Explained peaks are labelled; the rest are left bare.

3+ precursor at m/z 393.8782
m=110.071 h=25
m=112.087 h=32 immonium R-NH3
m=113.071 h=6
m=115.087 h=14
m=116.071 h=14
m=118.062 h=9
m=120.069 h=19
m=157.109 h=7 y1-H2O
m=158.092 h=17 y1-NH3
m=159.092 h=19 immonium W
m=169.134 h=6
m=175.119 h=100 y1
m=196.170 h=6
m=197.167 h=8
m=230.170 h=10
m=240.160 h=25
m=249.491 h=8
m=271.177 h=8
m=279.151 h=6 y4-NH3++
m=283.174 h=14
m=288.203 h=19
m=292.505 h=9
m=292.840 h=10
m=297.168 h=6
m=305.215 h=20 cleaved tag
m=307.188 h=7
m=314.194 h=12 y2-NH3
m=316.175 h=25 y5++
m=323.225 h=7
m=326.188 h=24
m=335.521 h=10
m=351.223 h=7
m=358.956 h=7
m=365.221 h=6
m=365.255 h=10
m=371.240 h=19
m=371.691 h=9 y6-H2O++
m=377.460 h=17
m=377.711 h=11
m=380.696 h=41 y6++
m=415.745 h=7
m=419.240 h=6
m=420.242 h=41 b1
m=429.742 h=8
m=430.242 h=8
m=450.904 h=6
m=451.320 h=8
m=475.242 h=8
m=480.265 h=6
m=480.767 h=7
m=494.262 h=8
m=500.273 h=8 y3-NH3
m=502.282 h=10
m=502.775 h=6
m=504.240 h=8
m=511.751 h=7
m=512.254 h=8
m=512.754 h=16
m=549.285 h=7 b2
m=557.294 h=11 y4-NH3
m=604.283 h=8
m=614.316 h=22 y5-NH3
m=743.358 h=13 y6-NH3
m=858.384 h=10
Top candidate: [TMTpro]-DEGGWRR - 0.85
Modified residues: a TMTpro tag on the N-terminus | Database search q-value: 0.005 | From protein: Eukaryotic translation initiation factor 3 subunit A (EIF3A, Q14152) | Protein positions: 1244-1250 | Organism: Homo sapiens | Neutral mass: 1178.613 Da | Order taken from the database: G3-R6

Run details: Sample origin: Homo sapiens. Digestion of the proteins employed trypsin. Acquisition: HCD on Orbitrap Exploris 480.